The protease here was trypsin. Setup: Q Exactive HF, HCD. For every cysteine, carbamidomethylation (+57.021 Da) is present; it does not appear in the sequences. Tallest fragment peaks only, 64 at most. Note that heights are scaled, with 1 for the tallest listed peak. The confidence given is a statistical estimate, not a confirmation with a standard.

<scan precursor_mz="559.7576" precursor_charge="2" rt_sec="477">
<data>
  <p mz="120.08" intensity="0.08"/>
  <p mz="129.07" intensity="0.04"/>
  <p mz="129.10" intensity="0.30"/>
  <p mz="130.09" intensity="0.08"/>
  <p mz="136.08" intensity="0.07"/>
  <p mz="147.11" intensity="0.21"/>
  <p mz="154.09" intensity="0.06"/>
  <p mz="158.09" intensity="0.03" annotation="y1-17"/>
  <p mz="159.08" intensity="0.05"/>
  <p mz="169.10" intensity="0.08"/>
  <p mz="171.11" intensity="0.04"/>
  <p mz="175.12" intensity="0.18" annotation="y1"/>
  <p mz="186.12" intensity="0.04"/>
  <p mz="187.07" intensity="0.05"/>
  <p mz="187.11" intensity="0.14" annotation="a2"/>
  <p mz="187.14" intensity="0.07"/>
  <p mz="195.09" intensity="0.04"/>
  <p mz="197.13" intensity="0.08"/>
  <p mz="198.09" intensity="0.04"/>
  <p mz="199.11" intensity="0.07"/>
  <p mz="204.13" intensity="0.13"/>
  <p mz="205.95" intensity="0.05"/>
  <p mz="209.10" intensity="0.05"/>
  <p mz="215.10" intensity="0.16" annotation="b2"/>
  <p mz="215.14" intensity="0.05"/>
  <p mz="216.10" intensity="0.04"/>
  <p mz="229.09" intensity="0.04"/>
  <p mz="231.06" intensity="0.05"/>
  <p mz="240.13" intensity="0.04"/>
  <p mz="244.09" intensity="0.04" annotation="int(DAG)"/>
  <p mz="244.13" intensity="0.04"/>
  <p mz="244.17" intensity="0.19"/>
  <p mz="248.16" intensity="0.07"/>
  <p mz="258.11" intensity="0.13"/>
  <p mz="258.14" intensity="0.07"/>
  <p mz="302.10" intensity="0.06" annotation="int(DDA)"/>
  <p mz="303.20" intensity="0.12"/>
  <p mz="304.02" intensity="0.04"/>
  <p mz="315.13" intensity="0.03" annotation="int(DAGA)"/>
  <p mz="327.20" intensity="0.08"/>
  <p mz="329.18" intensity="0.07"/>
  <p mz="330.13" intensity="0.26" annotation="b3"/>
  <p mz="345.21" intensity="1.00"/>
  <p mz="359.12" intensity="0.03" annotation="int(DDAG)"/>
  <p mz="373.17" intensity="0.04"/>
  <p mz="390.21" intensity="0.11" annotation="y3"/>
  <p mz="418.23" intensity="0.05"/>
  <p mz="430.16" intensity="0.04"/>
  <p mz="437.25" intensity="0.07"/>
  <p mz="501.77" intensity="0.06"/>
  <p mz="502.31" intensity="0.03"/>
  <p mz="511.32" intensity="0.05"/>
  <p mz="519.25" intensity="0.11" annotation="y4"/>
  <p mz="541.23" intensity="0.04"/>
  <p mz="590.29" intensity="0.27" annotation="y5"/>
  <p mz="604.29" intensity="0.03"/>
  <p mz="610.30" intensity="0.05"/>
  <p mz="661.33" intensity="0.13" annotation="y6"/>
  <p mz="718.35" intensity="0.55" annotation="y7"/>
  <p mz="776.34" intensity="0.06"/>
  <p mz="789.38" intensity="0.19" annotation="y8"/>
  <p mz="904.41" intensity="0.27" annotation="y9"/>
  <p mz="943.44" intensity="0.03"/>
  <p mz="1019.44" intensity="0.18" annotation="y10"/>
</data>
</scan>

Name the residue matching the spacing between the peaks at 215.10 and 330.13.
Taking the difference yields 115.03, in agreement with aspartate (D), residue mass 115.03.

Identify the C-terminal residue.
Arginine, i.e. R.

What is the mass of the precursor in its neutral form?
Subtract 1.00728 from the m/z and multiply the result by 2: 1117.501 Da.

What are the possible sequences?
1. VDDAGAAESQR, 0.99

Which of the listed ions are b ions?
b2 and b3.